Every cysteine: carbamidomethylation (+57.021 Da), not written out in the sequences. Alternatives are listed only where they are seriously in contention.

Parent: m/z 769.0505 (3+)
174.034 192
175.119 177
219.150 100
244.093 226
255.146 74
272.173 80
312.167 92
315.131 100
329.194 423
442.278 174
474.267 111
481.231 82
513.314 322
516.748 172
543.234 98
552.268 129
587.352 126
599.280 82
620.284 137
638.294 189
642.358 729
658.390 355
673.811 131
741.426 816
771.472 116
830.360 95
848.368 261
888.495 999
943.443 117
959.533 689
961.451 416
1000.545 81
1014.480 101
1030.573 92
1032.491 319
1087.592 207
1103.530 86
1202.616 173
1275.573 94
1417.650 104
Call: FGGGGPFGGGGLAADGAAFVEALGPR, confident, 99%
Explained intensity: 78% | Backbone bonds with an ion: 16 of 25 | From protein: Rieske domain-containing protein (CHLRE_10g450550v5, A0A2K3DB48) | Location: 435-460 | Species: Chlamydomonas reinhardtii | Observed mass: 2304.130 Da
Fragment matches:
175.119: y1
244.093: int. ADG
255.146: y2-NH3
272.173: y2
312.167: y3-NH3
315.131: int. AADG
329.194: y3
442.278: y4
513.314: y5
620.284: b7
642.358: y6
741.426: y7
830.360: b11-H2O
848.368: b11
888.495: y8
943.443: b12-H2O
959.533: y9
961.451: b12
1014.480: b13-H2O
1030.573: y10
1032.491: b13
1087.592: y11
1103.530: b14
1202.616: y12
1275.573: b16
1417.650: b18

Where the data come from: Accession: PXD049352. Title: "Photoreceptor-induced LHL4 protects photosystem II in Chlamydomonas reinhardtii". The sample comes from Chlamydomonas reinhardtii. The study examines how the LHC-like protein LHL4, induced by UV-B and blue light photoreceptor signalling in Chlamydomonas reinhardtii, protects photosystem II under light stress. Crosslinking mass spectrometry was applied to LHL4-containing blue native gel bands from thylakoids to map its interaction with monomeric photosystem II core complexes. Digestion enzyme: trypsin. Acquisition instrument: Orbitrap Exploris 480.